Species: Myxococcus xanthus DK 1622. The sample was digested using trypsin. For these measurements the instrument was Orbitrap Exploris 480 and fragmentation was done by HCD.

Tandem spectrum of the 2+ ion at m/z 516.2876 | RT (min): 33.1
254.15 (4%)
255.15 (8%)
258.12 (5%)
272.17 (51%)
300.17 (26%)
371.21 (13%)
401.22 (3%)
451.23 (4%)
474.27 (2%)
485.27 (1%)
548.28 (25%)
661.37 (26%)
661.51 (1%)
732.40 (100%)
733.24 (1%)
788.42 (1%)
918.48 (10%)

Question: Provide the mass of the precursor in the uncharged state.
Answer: The value is 1030.561 Da, the product of (m/z − 1.00728) and 2.

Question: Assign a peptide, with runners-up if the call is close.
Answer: {"LWAIFEPR": "99%"}

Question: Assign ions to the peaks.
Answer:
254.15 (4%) unknown
255.15 (8%) y2-NH3
258.12 (5%) WA internal
272.17 (51%) y2
300.17 (26%) b2
371.21 (13%) b3
401.22 (3%) y3
451.23 (4%) y7-NH3++
474.27 (2%) unknown
485.27 (1%) unknown
548.28 (25%) y4
661.37 (26%) y5
661.51 (1%) unknown
732.40 (100%) y6
733.24 (1%) unknown
788.42 (1%) unknown
918.48 (10%) y7

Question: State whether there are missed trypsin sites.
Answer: No missed cleavages.

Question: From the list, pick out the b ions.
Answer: b2 and b3.